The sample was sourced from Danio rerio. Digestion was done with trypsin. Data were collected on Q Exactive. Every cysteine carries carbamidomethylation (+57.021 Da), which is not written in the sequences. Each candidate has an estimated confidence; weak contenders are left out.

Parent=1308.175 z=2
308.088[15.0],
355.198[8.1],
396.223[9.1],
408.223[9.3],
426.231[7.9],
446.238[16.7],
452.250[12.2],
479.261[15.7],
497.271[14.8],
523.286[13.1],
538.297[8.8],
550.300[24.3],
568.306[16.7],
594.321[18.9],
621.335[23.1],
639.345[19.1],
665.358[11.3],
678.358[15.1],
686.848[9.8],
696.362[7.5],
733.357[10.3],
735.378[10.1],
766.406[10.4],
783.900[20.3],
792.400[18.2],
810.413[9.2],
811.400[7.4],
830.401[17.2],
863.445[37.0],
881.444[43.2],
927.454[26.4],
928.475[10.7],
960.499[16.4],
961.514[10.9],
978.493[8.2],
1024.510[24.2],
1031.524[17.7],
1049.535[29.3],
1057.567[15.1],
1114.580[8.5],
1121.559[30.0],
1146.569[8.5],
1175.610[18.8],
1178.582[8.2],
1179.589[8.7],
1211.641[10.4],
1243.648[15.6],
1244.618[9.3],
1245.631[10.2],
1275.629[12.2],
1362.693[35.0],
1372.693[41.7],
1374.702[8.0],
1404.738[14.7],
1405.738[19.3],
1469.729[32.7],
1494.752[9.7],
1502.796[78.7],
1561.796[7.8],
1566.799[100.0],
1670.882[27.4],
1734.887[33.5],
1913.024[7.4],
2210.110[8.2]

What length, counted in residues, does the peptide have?
The peptide is 29 residues long.

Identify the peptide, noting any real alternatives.
TGPVAAAAGGGAPAPPPPGPPPPPM(+15.99)DLNK (99%)

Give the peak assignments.
m/z 355.198: b4
m/z 408.223: b5-H2O
m/z 426.231: b5
m/z 446.238: int(PPPPG)
m/z 479.261: b6-H2O
m/z 497.271: b6
m/z 550.300: b7-H2O
m/z 568.306: b7
m/z 621.335: b8-H2O
m/z 639.345: b8
m/z 678.358: b9-H2O
m/z 696.362: b9
m/z 733.357: y6
m/z 735.378: y14++
m/z 766.406: y7-CH4SO
m/z 783.900: y15++
m/z 792.400: b11-H2O
m/z 810.413: b11
m/z 830.401: y7
m/z 863.445: b12-H2O
m/z 881.444: b12
m/z 927.454: y8
m/z 960.499: y20++
m/z 978.493: b13
m/z 1024.510: y9
m/z 1031.524: b14-H2O
m/z 1049.535: b14
m/z 1057.567: y10-CH4SO
m/z 1114.580: y11-CH4SO
m/z 1121.559: y10
m/z 1146.569: b15
m/z 1178.582: y11
m/z 1179.589: y11 isotope
m/z 1211.641: y12-CH4SO
m/z 1243.648: b16
m/z 1275.629: y12
m/z 1372.693: y13
m/z 1405.738: y14-CH4SO
m/z 1469.729: y14
m/z 1494.752: b19
m/z 1502.796: y15-CH4SO
m/z 1566.799: y15
m/z 1670.882: b21-H2O
m/z 1734.887: y17

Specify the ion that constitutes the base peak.
That peak, m/z 1566.799, is y15: the last 15 residues (PPPPGPPPPPMDLNK), charge 1+.

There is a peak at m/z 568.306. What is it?
You are looking at b7 at m/z 568.306, which corresponds to the first 7 residues (TGPVAAA), charge 1+.

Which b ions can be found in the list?
b4, b5, b6, b7, b8, b9, b11, b12, b13, b14, b15, b16 and b19.

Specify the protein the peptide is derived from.
Adenylyl cyclase-associated protein (cap1, Q6YBS2), residues 207 to 235.